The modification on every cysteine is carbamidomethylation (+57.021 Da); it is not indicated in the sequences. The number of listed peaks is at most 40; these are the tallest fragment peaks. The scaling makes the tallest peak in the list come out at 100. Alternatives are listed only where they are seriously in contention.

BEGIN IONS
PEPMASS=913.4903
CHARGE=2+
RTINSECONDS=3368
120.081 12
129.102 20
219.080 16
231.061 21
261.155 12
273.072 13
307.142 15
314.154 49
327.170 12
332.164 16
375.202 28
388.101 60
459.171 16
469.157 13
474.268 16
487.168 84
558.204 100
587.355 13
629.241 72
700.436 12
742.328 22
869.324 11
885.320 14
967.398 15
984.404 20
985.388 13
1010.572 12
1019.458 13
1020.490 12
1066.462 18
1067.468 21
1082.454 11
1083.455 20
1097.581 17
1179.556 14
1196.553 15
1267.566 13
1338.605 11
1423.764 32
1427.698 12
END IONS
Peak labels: {"261.155": "y2", "375.202": "y3", "474.268": "y4", "587.355": "y5", "700.436": "y6", "1010.572": "y8", "1097.581": "y9", "1423.764": "y12", "219.080": "b2", "332.164": "b3", "129.102": "y1-H2O", "314.154": "b3-H2O", "327.170": "PTQ internal", "120.081": "imm(F)"}
Assignment: MSLAPTQSFYLIVNNK
Confidence: firm
Calculated mass: 1824.9444 Da; Precursor error: +11.8 ppm; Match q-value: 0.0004; Residues whose order the peaks leave open: M1-S2, P5-Q7, F9-Y10, N15-K16

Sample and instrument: Enzyme used for proteolysis: trypsin. Acquisition: HCD on LTQ Orbitrap.